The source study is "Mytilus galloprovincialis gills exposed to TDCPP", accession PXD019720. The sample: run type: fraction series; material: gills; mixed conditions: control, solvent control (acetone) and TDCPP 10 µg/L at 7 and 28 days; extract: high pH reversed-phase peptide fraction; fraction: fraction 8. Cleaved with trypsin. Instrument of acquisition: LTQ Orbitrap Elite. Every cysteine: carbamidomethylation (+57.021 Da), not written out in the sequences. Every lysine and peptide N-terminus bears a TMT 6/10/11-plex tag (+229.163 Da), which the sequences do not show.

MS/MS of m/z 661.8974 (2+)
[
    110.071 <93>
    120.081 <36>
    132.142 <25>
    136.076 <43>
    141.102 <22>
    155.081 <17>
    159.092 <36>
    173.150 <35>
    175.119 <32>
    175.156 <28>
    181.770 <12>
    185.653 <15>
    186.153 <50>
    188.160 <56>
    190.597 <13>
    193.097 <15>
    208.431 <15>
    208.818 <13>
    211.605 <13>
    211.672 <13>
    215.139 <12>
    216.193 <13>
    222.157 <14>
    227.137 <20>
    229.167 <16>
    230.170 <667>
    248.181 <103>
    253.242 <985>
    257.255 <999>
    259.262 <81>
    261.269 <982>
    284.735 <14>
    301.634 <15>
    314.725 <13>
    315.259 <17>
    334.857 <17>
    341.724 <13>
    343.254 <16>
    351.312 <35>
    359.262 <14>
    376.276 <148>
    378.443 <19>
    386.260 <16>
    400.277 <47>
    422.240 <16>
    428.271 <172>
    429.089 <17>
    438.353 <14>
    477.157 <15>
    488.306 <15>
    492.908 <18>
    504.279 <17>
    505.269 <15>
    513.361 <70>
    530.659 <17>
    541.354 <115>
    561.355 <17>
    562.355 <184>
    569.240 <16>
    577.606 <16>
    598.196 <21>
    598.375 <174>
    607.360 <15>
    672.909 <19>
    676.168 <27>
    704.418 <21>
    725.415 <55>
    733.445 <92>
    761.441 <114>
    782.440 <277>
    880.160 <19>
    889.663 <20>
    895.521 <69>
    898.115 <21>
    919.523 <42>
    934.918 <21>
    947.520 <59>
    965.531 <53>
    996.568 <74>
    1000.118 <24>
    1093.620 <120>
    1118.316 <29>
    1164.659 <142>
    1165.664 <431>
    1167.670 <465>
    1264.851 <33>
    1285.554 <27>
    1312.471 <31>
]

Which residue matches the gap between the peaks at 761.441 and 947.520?
The spacing comes out at 186.079. That corresponds to tryptophan (W), residue mass 186.079.

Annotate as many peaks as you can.
| m/z | ion |
|---|---|
| 136.08 | Y immonium |
| 159.09 | W immonium |
| 230.17 | tag ion |
| 376.28 | y1+ |
| 400.28 | a2+ |
| 428.27 | b2+ |
| 513.36 | a3+ |
| 541.35 | b3+ |
| 562.36 | y2+ |
| 598.38 | b4+ |
| 725.42 | y3+ |
| 733.45 | a5+ |
| 761.44 | b5+ |
| 782.44 | y4+ |
| 895.52 | y5+ |
| 919.52 | a6+ |
| 947.52 | b6+ |
| 996.57 | y6+ |

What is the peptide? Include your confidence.
PTLGYWK [very high]

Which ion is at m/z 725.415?
Identity of m/z 725.415: y3+ - the last 3 residues (YWK), charge 1+.